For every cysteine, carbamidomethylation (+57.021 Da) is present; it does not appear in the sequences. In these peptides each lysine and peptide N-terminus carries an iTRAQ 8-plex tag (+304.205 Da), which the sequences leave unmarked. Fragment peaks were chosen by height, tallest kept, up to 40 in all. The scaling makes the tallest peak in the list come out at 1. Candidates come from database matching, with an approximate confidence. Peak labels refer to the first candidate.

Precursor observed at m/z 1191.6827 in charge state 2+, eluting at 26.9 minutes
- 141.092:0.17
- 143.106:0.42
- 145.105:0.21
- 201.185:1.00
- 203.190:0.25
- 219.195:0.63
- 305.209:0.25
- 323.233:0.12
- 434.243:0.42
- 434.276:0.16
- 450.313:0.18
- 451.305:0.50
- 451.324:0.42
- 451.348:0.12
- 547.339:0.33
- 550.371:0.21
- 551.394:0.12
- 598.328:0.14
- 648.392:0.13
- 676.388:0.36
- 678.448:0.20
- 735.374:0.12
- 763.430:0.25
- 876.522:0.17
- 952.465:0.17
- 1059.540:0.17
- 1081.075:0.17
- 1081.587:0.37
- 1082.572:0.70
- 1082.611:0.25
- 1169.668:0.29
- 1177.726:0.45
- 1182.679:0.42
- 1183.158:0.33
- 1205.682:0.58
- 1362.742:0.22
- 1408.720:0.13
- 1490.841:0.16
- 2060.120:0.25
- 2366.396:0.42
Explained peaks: 451.324 y1, 550.371 y2, 678.448 y3, 1177.726 y7, 434.243 b1, 547.339 b2, 676.388 b3, 763.430 b4, 876.522 b5, 1205.682 b8, 1490.841 b10, 434.276 y1-NH3, 648.392 a3, 1182.679 precursor-H2O 2+, 1183.158 precursor-NH3 2+
Rank 1: ELESLTLDRETIQVK, high, 99%
PTMs: only the fixed ones | Calculated monoisotopic mass: 2381.3627 Da | Error: -5.0 ppm | Explained intensity: 38% | Cleavages seen: 10 of 14 | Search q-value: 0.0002 | Residues whose order the peaks leave open: T6-D8, R9-E10, T11-I12

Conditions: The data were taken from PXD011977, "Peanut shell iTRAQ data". Source species: Arachis hypogaea. Conditions of this sample: run type: fraction series; material: shell; extract: high-pH reversed-phase peptide fraction; itraq channels: mixed treatment conditions. The peptides come from proteins digested with trypsin. Data were collected on TripleTOF 5600.